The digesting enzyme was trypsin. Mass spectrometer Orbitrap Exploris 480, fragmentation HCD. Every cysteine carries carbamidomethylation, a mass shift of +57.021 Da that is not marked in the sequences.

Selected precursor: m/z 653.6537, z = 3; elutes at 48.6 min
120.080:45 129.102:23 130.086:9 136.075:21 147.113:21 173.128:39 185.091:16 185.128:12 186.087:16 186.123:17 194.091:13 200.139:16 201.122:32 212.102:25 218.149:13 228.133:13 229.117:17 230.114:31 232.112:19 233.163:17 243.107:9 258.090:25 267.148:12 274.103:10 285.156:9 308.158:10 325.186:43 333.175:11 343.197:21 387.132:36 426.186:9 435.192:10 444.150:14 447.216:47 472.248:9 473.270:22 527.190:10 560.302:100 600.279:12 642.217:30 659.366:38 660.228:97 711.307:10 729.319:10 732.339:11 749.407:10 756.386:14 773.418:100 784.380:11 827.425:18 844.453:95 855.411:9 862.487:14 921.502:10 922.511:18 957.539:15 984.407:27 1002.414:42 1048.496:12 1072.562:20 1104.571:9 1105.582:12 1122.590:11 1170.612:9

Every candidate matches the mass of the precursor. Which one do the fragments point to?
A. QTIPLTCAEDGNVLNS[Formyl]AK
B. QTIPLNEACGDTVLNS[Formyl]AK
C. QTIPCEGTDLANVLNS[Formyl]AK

C, that is, QTIPCEGTDLANVLNS[Formyl]AK.

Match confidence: fairly high, 90%
Marked peaks: {"y1-H2O": 129.102, "y1-NH3": 130.086, "y1": 147.113, "internal-LA": 185.128, "internal-AN": 186.087, "y2-H2O": 200.139, "y2-NH3": 201.122, "b2-H2O": 212.102, "y2": 218.149, "internal-LN": 228.133, "internal-DL": 229.117, "b2": 230.114, "internal-PC": 258.090, "internal-GTD": 274.103, "internal-ANV": 285.156, "b3-H2O": 325.186, "y3": 333.175, "b3": 343.197, "internal-PCE": 387.132, "y4": 447.216, "y5": 560.302, "b5": 600.279, "y6": 659.366, "internal-PCEGTD": 660.228, "b6-H2O": 711.307, "b6": 729.319, "y7-NH3": 756.386, "y7": 773.418, "y8-NH3": 827.425, "y8": 844.453, "y9": 957.539, "b9-H2O": 984.407, "b9": 1002.414, "y10": 1072.562}